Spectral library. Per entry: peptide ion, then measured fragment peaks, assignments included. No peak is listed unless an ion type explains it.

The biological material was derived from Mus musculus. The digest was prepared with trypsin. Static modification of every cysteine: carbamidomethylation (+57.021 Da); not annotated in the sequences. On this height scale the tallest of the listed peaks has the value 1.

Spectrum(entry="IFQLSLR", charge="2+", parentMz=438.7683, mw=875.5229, peaks=[
    (101.072,0.12,"imm. Q"),
    (112.087,0.06,"imm. R-NH3"),
    (120.081,0.54,"imm. F"),
    (158.092,0.06,"y1-NH3"),
    (173.128,0.04,"internal LS-CO"),
    (175.119,0.32,"y1"),
    (183.112,0.07,"internal LS-H2O"),
    (201.123,1.00,"internal LS"),
    (233.165,0.45,"a2"),
    (261.159,0.10,"b2"),
    (270.192,0.07,"y2-H2O"),
    (276.134,0.08,"internal FQ"),
    (299.688,0.09,"y5-H2O 2+"),
    (375.235,0.16,"y3"),
    (389.217,0.13,"b3"),
    (488.319,0.42,"y4"),
    (502.298,0.16,"b4"),
    (598.369,0.10,"y5-H2O"),
    (599.357,0.17,"y5-NH3"),
    (616.377,0.84,"y5"),
    (763.447,0.47,"y6")
])
Assignment confidence: 99%

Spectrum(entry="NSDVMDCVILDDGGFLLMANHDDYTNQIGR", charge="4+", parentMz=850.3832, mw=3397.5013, peaks=[
    (104.053,0.21,"imm. M"),
    (120.081,1.00,"imm. F"),
    (133.043,0.19,"imm. C(cam)"),
    (136.076,0.47,"imm. Y"),
    (175.120,0.27,"y1"),
    (199.180,0.38,"internal IL-CO"),
    (201.124,0.28,"internal LD-CO"),
    (202.082,0.29,"b2"),
    (227.175,0.28,"internal IL"),
    (229.118,0.32,"internal LD"),
    (232.140,0.22,"y2"),
    (242.150,0.29,"internal QI"),
    (317.108,0.25,"b3"),
    (416.176,0.29,"b4"),
    (587.333,0.14,"y5"),
    (688.374,0.17,"y6"),
    (702.318,0.14,"y12 2+"),
    (767.835,0.26,"y13 2+"),
    (822.277,0.16,"b7"),
    (824.385,0.30,"y14 2+"),
    (880.922,0.27,"y15 2+"),
    (921.338,0.28,"b8"),
    (954.458,0.13,"y16 2+"),
    (966.463,0.16,"y8"),
    (982.968,0.16,"y17 2+"),
    (1011.477,0.29,"y18 2+"),
    (1034.427,0.12,"b9"),
    (1068.993,0.20,"y19 2+"),
    (1081.490,0.24,"y9"),
    (1126.510,0.43,"y20 2+"),
    (1183.054,0.24,"y21 2+"),
    (1218.552,0.18,"y10"),
    (1332.596,0.19,"y11"),
    (1403.625,0.23,"y12"),
    (1534.665,0.19,"y13")
])
Assignment confidence: 99%

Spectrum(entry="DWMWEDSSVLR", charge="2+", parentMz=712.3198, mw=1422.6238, peaks=[
    (102.055,0.12,"imm. E"),
    (104.053,0.12,"imm. M"),
    (159.092,0.29,"imm. W"),
    (175.119,0.66,"y1"),
    (274.118,0.71,"a2"),
    (284.102,0.24,"b2-H2O"),
    (288.203,0.20,"y2"),
    (561.336,0.31,"y5"),
    (676.361,0.35,"y6"),
    (805.402,0.60,"y7"),
    (991.484,1.00,"y8"),
    (1122.525,0.56,"y9")
])
Assignment confidence: 99%